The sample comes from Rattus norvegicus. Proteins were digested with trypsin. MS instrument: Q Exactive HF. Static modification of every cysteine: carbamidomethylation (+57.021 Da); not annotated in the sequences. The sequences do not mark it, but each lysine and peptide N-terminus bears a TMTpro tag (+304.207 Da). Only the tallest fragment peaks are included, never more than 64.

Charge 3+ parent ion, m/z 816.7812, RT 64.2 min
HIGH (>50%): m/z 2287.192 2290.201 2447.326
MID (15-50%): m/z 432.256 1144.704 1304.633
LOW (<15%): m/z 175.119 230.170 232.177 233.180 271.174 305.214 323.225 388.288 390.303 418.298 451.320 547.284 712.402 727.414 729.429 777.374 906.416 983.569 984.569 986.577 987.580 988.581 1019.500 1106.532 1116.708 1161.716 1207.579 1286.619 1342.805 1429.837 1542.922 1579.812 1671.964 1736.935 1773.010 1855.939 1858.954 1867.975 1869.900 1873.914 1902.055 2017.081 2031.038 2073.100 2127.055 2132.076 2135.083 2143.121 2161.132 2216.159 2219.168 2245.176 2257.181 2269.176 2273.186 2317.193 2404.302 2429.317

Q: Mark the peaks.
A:
175.119 → y1
271.174 → y2-NH3
305.214 → cleaved tag
390.303 → a1
418.298 → b1
432.256 → y4
547.284 → y5
712.402 → b3
727.414 → int(YMK)
777.374 → y7
906.416 → y8
1019.500 → y9
1106.532 → y10
1116.708 → a4
1144.704 → b4
1207.579 → y11
1286.619 → y12-H2O
1304.633 → y12
1342.805 → b6
1429.837 → b7
1542.922 → b8
1671.964 → b9
1736.935 → y13
1773.010 → b10
1867.975 → y14
1902.055 → b11
2017.081 → b12
2031.038 → y15
2143.121 → b14-H2O
2161.132 → b14
2257.181 → b15-NH3

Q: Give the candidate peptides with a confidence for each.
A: LYMKPTSLETEDGSIR, firm